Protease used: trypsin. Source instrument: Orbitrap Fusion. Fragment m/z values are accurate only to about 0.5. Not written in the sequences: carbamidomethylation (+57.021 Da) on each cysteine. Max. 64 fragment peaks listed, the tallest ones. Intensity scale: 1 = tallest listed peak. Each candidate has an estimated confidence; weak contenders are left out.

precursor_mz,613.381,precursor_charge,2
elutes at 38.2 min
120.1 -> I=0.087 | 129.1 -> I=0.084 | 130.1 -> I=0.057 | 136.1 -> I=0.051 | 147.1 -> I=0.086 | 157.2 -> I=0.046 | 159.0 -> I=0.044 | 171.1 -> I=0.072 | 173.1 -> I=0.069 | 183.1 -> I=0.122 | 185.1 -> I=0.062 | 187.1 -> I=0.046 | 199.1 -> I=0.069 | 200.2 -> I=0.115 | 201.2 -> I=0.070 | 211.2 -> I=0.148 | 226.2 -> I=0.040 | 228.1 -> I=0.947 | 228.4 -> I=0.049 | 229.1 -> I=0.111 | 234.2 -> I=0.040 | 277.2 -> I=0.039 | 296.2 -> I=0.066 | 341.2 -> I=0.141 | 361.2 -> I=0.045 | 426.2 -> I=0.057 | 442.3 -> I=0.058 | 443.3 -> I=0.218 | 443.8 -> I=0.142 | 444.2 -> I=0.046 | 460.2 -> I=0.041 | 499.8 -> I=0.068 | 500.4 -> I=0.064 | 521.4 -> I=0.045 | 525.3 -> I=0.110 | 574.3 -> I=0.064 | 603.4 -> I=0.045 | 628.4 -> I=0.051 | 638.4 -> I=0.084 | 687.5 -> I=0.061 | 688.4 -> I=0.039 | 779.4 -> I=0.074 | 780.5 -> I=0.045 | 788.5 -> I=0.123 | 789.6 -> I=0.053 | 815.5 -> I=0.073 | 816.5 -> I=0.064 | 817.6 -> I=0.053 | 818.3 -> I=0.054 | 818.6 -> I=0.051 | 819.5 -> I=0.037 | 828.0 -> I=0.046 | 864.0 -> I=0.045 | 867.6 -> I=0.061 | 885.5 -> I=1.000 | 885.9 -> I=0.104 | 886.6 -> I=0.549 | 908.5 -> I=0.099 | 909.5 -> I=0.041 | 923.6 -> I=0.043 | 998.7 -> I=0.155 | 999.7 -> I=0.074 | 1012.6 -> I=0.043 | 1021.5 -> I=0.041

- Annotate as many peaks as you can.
  129.1 is y1-H2O; 147.1 is y1; 200.2 is a2; 211.2 is b2-NH3; 228.1 is b2; 341.2 is b3; 361.2 is y3; 442.3 is y4-H2O; 443.3 is y4-NH3 or y8^2; 460.2 is y4; 499.8 is y9^2; 521.4 is b5-H2O; 574.3 is y5; 687.5 is y6; 788.5 is y7; 789.6 is y7 isotope; 867.6 is y8-H2O; 885.5 is y8; 998.7 is y9; 999.7 is y9 isotope

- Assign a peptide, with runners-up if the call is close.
  LNLPTINVLTK
Certainty: high

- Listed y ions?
  y1, y3, y4, y5, y6, y7, y8 and y9.

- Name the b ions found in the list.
  b2 and b3.

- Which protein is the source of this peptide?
  GTPase (Nmar_0042, A9A533), residues 159 to 169.

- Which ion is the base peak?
  Ion: y8. m/z: 885.5. Corresponds to the last 8 residues (PTINVLTK), charge 1+.